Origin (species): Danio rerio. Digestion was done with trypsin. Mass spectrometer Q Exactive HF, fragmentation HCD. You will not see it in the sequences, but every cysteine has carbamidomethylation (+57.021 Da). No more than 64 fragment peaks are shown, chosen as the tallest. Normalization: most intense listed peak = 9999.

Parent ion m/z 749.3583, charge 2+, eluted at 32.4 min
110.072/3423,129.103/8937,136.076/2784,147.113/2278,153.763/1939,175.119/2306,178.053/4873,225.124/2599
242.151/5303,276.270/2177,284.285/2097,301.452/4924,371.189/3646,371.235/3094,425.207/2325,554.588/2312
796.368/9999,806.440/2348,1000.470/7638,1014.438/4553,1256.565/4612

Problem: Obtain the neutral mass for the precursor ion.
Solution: It is 1496.702 Da, since (m/z − 1.00728) × 2 gives that value.

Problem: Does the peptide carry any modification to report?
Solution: Yes, the peptide carries oxidation on M6.

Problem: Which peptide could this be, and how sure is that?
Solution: LQEIAM[+15.9949]PSNMYGK
P(correct): 0.99

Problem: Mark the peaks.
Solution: 147.11 is y1+ +K, 796.37 is y7+, 1014.44 is y9+ +AM[+15.9949], 1256.57 is y11+ +EI, 242.15 is b2+ +LQ, 371.19 is b3+ +E, 1000.47 is b9+, 129.10 is y1-H2O+, 225.12 is b2-NH3+, 136.08 is Imm-Y